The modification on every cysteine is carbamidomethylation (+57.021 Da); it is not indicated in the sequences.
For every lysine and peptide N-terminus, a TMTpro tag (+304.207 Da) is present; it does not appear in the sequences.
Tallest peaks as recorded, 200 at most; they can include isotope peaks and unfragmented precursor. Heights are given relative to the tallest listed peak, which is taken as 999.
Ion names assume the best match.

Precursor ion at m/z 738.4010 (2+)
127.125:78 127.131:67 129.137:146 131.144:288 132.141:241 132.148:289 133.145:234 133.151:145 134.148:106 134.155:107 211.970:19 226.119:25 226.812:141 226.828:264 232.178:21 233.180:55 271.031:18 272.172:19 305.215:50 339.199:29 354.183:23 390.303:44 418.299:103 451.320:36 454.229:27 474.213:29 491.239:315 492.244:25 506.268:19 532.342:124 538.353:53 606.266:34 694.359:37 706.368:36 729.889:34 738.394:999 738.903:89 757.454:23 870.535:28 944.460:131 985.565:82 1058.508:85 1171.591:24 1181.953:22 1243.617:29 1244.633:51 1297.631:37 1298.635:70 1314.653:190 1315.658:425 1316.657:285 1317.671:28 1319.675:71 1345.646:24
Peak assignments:
ion	m/z
y4	491.24
y5	606.27
y8	944.46
y9	1058.51
b1	418.30
b2	532.34
b4	757.45
b5	870.54
b6	985.57
y4-17	474.21
a1	390.30
precursor-17^2	729.89
PQID internal	454.23
tag ion	305.22
reporter ion	127.13
reporter ion	127.13
reporter ion	129.14
reporter ion	131.14
reporter ion	132.14
reporter ion	132.15
reporter ion	133.15
reporter ion	133.15
reporter ion	134.15
reporter ion	134.16
y4 iso1	492.24
Leading candidate: LNPQIDMGQR
Certainty: very high, 99%
PTMs: only the fixed ones
Formula: C56[13C]7H107N17[15N]2O19S
Measured neutral mass: 1474.787 Da
Order taken from the database: P3-Q4, M7-R10

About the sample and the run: Digest: trypsin. Mass spectrometer used: Orbitrap Fusion Lumos.